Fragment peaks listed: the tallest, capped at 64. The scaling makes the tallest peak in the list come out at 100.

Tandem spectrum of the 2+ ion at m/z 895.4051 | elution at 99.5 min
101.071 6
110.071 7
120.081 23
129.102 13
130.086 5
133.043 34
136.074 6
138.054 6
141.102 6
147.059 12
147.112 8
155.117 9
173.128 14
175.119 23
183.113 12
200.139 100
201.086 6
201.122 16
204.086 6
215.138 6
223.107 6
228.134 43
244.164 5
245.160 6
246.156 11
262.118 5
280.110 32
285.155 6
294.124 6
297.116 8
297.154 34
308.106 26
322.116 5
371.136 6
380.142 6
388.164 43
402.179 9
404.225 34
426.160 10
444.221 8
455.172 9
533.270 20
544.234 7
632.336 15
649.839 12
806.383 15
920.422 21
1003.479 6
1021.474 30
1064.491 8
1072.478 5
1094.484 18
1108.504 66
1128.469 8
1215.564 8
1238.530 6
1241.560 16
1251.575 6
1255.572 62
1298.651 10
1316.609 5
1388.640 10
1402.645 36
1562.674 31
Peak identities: 200.139 [a2], 1108.504 [y10], 1255.572 [y11], 388.164 [b3], 228.134 [b2], 1402.645 [y12], 404.225 [y4], 133.043 [C(cam) immonium], 280.110 [internal C(+57.02)F-CO], 1562.674 [y13], 1021.474 [y9], 308.106 [internal C(+57.02)F], 175.119 [y1], 120.081 [F immonium], 920.422 [y8], 533.270 [y5], 806.383 [y7], 632.336 [y6], 246.156 [y2], 455.172 [internal C(+57.02)FF], 371.136 [b3-NH3]
Ranking:
1. NIC(+57.02)FFSTNC(+71.04)VEGTAR (fairly high, 90%)
Mods: carbamidomethylation on C3 and propionamide on C9; Monoisotopic mass: 1788.7923 Da; Mass error: +1.8 ppm; Cleavages seen: 12 of 14; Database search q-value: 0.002; Protein match: Sodium/potassium-transporting ATPase subunit alpha-2 (Atp1a2, Q6PIE5); Precursor neutral mass: 1788.796 Da; Stretches of unproven order: N1-I2, G12-T13

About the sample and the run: The sample analysed here came from Mus musculus. Conditions of this sample: genotype: wild type; material: forebrain; extract: integral membrane fraction (carbonate-extracted); time: adult. For digestion, trypsin was used.